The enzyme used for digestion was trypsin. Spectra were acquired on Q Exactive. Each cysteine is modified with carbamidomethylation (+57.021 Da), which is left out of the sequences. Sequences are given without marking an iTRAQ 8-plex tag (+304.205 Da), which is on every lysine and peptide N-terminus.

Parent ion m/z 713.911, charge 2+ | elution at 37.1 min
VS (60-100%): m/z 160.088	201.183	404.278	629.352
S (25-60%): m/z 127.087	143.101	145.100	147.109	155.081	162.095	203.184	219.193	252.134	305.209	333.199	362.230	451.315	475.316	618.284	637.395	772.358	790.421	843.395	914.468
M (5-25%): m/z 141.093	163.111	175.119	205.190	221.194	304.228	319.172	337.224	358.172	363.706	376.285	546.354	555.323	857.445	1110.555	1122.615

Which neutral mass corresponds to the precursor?
The expression (m/z − 1.00728) × 2 evaluates to 1425.807 Da.

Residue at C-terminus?
It is lysine (K).

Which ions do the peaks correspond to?
451.32 → y1 +K
637.40 → y2 +W
404.28 → b1 +V
475.32 → b2 +A
546.35 → b3 +A
790.42 → b5 +ED
376.29 → a1
305.21 → tag ion

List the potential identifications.
VAAEDWK, high

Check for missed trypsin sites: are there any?
Missed sites: 0.

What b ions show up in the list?
b1, b2, b3 and b5.

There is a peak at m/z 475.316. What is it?
m/z 475.316: b2, the first 2 residues (VA), charge 1+.